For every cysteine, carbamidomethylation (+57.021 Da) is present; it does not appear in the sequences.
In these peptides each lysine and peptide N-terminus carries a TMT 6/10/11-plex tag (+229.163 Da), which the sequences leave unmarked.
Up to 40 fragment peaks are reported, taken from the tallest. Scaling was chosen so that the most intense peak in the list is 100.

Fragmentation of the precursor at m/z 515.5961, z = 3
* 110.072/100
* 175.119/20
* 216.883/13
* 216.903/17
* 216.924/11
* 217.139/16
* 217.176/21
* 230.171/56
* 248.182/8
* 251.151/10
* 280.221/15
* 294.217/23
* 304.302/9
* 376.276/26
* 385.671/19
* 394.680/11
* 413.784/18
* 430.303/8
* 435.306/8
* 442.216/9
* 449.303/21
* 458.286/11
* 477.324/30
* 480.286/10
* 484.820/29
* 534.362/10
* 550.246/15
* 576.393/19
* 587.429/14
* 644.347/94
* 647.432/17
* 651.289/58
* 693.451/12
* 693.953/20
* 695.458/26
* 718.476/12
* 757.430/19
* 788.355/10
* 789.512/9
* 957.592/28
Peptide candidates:
- LDADIHTNTCR, 99%
Mods: only the fixed ones | Molecular formula: C60[13C]4H106N19[15N]O22S | Intensity explained: 49% | Bonds covered: 6 of 10 | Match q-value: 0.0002 | From protein: Selenocysteine-specific elongation factor (Eefsec, A0A8I6AN39) | Location: 420-430 | Species: Rattus norvegicus | Neutral mass: 1543.766 Da | Stretches of unproven order: L1-D2, A3-D4, N8-C10
Ions assigned:
ion	m/z
immonium H	110.072
b4	644.347
y5	651.289
tag ion	230.171
y1	175.119
y6-H2O^2	385.671
b5	757.430
y4	550.246
b2	458.286
y6^2	394.680
internal IH	251.151
y6	788.355
y7-H2O^2	442.216
Probably mixed in: KPAAAAVTK, charge 3, m/z 515.34; its peaks: y1 376.276, y2 477.324, y3 576.393, y4 647.432, y6 789.512, y8 957.592

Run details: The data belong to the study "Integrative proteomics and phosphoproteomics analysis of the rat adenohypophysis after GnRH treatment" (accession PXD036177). The analysed material came from Rattus norvegicus. Experimental condition: material: adenohypophysis; multiplexed conditions: negative control and GnRH (gonadorelin) treated. Enzyme: trypsin. Spectra were recorded on Q Exactive HF using HCD fragmentation.